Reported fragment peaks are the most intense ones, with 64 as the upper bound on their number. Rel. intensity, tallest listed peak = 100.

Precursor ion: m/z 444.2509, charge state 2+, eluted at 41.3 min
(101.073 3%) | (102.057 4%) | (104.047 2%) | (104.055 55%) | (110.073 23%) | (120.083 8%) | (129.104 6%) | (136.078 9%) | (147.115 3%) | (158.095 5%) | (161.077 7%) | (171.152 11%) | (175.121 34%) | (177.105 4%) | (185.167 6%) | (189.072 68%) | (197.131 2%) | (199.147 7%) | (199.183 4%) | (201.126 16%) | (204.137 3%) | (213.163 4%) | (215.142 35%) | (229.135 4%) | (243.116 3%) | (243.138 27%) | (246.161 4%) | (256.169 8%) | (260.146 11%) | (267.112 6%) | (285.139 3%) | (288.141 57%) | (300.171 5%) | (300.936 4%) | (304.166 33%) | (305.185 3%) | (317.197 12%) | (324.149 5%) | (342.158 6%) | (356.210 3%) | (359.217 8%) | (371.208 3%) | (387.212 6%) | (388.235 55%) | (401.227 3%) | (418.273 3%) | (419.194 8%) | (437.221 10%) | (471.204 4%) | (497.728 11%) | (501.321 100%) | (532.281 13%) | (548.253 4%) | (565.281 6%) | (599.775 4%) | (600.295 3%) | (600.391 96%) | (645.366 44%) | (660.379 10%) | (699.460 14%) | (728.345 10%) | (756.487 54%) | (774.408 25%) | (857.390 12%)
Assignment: IELIDER
Assignment confidence: confident, 99%
Chemical formula: C38H66N10O14; Calculated mass: 886.4760 Da; Precursor mass error: +12.7 ppm; Matched intensity: 22%
Ions assigned:
102.057  imm E
158.095  y1-NH3
175.121  y1
215.142  a2
243.138  b2
304.166  y2
419.194  y3
532.281  y4
645.366  y5
774.408  y6
Likely co-fragmented peptide: MGVVLAAAR/2 at m/z 444.27, with b2 189.072, y2 246.161, b3 288.141, y3 317.197, b4 387.212, y4 388.235, y5 501.321, y6 600.391, y7 699.460, y8 756.487

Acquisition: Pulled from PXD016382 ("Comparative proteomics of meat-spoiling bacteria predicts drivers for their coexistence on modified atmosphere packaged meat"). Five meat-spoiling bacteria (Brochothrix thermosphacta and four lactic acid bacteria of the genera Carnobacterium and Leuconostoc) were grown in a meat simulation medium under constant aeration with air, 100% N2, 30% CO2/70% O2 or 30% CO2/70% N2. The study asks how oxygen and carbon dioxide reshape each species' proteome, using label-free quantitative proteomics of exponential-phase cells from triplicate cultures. Conditions of this sample: material: bacterial cells; medium: meat simulation medium; time: exponential growth phase. The proteins were cleaved with trypsin. Fragmentation: HCD; instrument: Q Exactive HF-X.